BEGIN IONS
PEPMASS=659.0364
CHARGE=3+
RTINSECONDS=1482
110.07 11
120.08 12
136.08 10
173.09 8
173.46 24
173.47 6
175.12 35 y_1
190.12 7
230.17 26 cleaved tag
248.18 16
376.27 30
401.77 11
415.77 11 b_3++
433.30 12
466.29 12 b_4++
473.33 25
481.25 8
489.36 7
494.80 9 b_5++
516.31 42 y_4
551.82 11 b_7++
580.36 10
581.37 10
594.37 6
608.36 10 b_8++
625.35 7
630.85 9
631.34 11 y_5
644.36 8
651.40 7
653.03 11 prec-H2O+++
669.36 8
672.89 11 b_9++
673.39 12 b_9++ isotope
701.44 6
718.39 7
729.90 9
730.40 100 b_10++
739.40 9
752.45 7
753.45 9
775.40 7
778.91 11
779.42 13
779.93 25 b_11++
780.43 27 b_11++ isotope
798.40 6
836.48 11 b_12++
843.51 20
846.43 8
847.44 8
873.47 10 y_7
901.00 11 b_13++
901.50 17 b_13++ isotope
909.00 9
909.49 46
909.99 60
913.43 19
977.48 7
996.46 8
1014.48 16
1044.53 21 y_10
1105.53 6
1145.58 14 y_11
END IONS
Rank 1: [TMT6plex]-K[TMT6plex]GWTGGGLEDVLER
Certainty: 99%
PTMs: a TMT 6/10/11-plex tag on the N-terminus and a TMT 6/10/11-plex tag on K1
Molecular formula: C82[13C]8H145N21[15N]2O26
Calculated monoisotopic mass: 1974.0940 Da
Explained intensity: 45%
Backbone bonds with an ion: 10 of 13
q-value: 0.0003
Protein: Phospholipid-binding protein (CTHT_0012400, G0S155)
Taxon: Chaetomium thermophilum
Observed mass: 1974.087 Da

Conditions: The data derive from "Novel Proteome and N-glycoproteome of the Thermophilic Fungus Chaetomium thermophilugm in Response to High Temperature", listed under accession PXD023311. The sample was obtained from Thermochaetoides thermophila. Experimental condition: strain: CGMCC 3.17990; material: mycelium; medium: CCM medium; time: 3 days growth; temperature: 30, 50 and 55 °C mixed in one TMT set; fraction: 4. The protease here was trypsin. Fragmentation: HCD; instrument: Q Exactive Plus.